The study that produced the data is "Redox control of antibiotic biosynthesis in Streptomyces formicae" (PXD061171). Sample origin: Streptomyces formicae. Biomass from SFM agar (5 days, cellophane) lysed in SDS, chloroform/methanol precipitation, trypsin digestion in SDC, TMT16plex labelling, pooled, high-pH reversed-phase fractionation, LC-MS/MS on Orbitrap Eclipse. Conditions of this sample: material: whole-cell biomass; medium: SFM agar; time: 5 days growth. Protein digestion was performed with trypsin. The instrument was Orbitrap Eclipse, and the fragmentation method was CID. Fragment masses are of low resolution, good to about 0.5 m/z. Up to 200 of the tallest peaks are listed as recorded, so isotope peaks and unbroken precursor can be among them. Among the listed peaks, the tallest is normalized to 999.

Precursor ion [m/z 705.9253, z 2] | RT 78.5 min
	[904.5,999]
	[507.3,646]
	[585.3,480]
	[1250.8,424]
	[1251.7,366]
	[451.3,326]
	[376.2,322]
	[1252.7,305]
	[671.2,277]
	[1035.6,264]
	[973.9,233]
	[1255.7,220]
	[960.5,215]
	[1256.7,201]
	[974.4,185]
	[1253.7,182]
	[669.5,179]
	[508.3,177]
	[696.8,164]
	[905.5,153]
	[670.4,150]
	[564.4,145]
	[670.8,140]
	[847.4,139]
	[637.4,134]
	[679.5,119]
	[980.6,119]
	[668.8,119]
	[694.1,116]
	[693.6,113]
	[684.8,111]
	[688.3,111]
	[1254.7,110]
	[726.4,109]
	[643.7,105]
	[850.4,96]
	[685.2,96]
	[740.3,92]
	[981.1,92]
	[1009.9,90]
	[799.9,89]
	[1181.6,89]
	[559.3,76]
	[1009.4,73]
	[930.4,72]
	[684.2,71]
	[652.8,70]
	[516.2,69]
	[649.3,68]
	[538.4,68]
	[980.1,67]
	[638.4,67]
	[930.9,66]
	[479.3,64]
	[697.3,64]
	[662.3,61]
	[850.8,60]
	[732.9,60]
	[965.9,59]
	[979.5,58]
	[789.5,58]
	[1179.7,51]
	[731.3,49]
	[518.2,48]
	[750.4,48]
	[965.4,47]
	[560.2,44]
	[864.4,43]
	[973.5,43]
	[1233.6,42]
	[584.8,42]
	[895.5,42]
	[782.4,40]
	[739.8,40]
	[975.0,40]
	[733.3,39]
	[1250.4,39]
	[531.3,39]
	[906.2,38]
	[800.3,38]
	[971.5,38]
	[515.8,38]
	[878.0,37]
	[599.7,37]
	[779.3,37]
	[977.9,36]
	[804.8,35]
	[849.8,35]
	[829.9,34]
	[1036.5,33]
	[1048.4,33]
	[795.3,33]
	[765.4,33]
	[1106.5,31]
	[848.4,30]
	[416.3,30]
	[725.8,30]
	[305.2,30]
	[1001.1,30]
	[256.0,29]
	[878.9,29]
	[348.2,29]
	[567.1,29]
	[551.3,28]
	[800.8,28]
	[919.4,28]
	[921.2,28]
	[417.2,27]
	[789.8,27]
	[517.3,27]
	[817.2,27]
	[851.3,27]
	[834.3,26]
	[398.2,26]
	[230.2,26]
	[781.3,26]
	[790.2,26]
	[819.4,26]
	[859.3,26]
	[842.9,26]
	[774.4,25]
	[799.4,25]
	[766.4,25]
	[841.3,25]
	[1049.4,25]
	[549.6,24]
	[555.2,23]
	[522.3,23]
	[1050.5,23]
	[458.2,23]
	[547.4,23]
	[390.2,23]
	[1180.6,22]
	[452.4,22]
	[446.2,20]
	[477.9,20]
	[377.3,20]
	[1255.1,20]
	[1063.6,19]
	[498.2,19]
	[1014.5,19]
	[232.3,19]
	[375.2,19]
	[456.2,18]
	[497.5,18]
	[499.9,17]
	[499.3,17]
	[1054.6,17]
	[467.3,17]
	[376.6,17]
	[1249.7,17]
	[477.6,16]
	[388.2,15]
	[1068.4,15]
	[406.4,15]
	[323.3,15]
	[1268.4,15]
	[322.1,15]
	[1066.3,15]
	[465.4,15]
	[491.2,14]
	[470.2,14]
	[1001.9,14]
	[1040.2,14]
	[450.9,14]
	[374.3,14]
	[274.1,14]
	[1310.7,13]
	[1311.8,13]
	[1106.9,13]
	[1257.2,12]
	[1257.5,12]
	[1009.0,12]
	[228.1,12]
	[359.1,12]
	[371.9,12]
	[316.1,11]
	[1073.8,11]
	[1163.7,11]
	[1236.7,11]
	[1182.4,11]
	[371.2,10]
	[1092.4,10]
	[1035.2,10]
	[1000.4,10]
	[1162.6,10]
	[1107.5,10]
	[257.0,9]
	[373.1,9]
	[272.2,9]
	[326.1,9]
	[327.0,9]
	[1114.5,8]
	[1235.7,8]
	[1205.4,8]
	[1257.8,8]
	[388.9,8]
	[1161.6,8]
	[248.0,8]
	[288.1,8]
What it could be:
#1 (tmtpro)-AMPGWLK(tmtpro)	0.95
PTMs: a TMTpro tag on the N-terminus and a TMTpro tag on K7
Chemical formula: C54[13C]14H109N11[15N]4O14S
Theoretical neutral mass: 1409.8350 Da
Mass error: +0.7 ppm
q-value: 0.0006
Peak labels:
| m/z | ion |
|---|---|
| 348.2 | a1 |
| 376.2 | b1 |
| 451.3 | y1 |
| 452.4 | y1 M+1 |
| 479.3 | a2 |
| 507.3 | b2 |
| 508.3 | b2 M+1 |
| 547.4 | y2-NH3 |
| 564.4 | y2 |
| 696.8 | precursor-H2O 2+ |
| 750.4 | y3 |
| 847.4 | b5 |
| 848.4 | b5 M+1 |
| 904.5 | y5 |
| 905.5 | y5 M+1 |
| 960.5 | b6 |
| 1035.6 | y6 |
| 1036.5 | y6 M+1 |